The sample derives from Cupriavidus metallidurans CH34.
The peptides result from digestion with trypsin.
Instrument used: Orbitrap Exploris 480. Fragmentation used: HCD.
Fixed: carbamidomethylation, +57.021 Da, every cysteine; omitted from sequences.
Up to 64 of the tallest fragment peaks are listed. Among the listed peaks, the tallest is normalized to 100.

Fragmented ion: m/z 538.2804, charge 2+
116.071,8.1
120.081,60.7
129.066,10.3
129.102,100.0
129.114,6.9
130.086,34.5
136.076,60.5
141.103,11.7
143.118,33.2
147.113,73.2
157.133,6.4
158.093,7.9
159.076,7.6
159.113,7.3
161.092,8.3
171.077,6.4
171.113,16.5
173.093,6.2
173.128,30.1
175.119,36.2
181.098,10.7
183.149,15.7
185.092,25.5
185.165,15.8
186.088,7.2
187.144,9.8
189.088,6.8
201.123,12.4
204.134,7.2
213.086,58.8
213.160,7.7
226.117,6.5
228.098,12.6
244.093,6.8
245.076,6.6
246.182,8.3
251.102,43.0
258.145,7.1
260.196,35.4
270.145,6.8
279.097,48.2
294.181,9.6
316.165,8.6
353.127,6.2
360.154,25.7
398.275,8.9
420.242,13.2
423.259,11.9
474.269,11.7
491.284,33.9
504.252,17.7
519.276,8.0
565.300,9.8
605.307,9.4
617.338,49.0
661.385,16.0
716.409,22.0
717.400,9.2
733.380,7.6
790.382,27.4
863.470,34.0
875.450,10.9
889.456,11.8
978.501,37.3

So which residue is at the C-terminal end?
It is arginine (R).

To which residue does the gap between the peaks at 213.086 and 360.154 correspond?
Between the peaks lies a gap of 147.068, matching phenylalanine (F), for which the residue mass is 147.068.

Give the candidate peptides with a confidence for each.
{"PDFVLNQSR": 0.99}

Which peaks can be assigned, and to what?
y1 at 175.119, y4 at 504.252, y5 at 617.338, y6 at 716.409, y7 at 863.470, y8 at 978.501, b2 at 213.086, b3 at 360.154, y1-NH3 at 158.093, a2 at 185.092, int FVLN at 474.269, imm F at 120.081, imm R at 129.114

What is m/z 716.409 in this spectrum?
The peak at m/z 716.409 belongs to y6, i.e. the last 6 residues (VLNQSR), charge 1+.

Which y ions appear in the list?
y1, y4, y5, y6, y7 and y8.